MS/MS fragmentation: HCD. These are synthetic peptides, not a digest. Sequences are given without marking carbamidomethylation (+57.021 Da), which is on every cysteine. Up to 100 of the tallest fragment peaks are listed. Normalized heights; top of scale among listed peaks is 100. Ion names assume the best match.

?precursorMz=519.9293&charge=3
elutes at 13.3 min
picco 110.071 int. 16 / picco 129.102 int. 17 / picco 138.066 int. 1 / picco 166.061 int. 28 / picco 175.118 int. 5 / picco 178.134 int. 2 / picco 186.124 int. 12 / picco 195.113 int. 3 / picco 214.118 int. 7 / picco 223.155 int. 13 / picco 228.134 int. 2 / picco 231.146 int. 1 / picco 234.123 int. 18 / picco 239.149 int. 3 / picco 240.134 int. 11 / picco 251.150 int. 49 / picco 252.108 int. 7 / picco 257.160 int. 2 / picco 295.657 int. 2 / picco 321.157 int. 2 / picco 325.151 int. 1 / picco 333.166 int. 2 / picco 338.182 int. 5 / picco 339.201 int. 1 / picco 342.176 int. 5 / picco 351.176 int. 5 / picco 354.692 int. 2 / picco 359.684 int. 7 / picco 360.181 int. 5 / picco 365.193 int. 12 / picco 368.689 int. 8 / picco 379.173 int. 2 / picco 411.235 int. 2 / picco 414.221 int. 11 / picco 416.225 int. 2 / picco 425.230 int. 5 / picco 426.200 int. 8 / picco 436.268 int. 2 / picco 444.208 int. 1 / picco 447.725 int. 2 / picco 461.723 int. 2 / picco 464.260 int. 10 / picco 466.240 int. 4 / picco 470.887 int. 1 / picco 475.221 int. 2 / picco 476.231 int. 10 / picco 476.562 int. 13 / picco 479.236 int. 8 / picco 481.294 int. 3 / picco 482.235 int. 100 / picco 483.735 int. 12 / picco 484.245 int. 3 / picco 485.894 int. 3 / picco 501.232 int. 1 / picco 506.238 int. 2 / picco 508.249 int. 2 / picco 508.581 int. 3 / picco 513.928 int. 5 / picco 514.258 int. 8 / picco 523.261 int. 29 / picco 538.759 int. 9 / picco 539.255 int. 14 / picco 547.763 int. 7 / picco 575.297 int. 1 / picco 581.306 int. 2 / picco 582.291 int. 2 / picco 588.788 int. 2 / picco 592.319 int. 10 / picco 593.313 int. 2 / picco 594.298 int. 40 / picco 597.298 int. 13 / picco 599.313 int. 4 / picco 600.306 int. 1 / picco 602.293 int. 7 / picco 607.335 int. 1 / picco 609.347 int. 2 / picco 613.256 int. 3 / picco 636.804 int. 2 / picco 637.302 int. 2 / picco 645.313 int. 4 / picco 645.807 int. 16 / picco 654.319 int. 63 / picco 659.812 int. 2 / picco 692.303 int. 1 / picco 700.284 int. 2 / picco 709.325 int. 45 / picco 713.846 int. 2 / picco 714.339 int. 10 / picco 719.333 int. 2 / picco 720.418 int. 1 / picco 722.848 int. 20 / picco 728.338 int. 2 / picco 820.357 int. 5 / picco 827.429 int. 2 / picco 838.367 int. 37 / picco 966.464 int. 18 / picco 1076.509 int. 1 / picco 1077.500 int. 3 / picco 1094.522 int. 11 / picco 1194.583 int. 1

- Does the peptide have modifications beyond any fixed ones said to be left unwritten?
  Negative.

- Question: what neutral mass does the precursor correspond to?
  1556.766 Da, from (m/z − 1.00728) × 3.

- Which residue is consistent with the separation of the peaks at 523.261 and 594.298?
  Observed difference: 71.037. Matching residue: alanine (A). Residue mass: 71.037.

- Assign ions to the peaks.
  175.118 y1 +R
338.182 y2 +Y
466.240 y3 +Q
523.261 y4 +G
594.298 y5 +A
709.325 y6 +D
838.367 y7 +E
966.464 y8 +K
483.735 y8(2+)
1094.522 y9 +Q
547.763 y9(2+)
597.298 y10(2+) +V
654.319 y11(2+) +N
722.848 y12(2+) +H
482.235 y12(3+)
251.150 b2 +IH
365.193 b3 +N
464.260 b4 +V
592.319 b5 +Q
720.418 b6 +K
425.230 b7(2+) +E
321.157 y2-17
506.238 y4-17
692.303 y6-17
820.357 y7-18
475.221 y8-17(2+)
1076.509 y9-18
1077.500 y9-17
538.759 y9-18(2+)
539.255 y9-17(2+)
588.788 y10-17(2+)
645.313 y11-18(2+)
645.807 y11-17(2+)
713.846 y12-18(2+)
714.339 y12-17(2+)
575.297 b5-17
416.225 b7-18(2+)
602.293 b11-17(2+)
223.155 a2
436.268 a4
513.928 p-18(3+)
514.258 p-17(3+)
186.124 int(NV-28)
214.118 int(NV)
228.134 int(VQ)
252.108 int(HN)
257.160 int(QK)
342.176 int(NVQ)
351.176 int(HNV)
444.208 int(KEDA)
479.236 int(HNVQ)
501.232 int(QKED)
110.071 imm. H

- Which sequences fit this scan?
  IHNVQKEDAGQYR (confidence 0.99)